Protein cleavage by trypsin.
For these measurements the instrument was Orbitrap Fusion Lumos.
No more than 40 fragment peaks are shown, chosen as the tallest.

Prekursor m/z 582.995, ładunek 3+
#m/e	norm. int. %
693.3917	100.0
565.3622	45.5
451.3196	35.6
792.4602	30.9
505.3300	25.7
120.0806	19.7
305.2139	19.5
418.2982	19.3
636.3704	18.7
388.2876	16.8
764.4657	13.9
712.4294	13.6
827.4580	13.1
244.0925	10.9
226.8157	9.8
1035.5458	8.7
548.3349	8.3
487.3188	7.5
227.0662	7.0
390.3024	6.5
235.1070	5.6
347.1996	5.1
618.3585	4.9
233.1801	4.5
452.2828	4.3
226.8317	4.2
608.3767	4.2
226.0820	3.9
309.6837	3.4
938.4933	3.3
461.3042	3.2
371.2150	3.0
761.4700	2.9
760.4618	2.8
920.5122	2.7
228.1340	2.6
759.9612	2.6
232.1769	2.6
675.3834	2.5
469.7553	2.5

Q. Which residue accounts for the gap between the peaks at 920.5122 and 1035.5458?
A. Measured gap 115.0336 versus residue mass 115.0269: a match to aspartate (D).

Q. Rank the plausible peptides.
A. [TMTpro]-LSMGVQDFNK[TMTpro], 0.99

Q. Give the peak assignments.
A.
mz,ion
693.39,b(4)
565.36,y(2)
451.32,y(1)
792.46,b(5)
505.33,b(2)
120.08,imm. F
305.21,cleaved tag
418.30,b(1)
636.37,b(3)
764.47,a(5)
712.43,y(3)
827.46,y(4)
244.09,internal QD
1035.55,b(7)
548.33,y(2)-NH3
487.32,b(2)-H2O
390.30,a(1)
618.36,b(3)-H2O
608.38,a(3)
938.49,y(5)-NH3
920.51,b(6)
228.13,internal VQ
675.38,b(4)-H2O

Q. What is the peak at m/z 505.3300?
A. That peak, m/z 505.3300, is b(2): the first 2 residues (LS), charge 1+.

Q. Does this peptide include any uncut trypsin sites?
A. No missed cleavages.

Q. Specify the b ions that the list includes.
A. b1, b2, b3, b4, b5, b6 and b7.

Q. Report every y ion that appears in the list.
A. y1, y2, y3 and y4.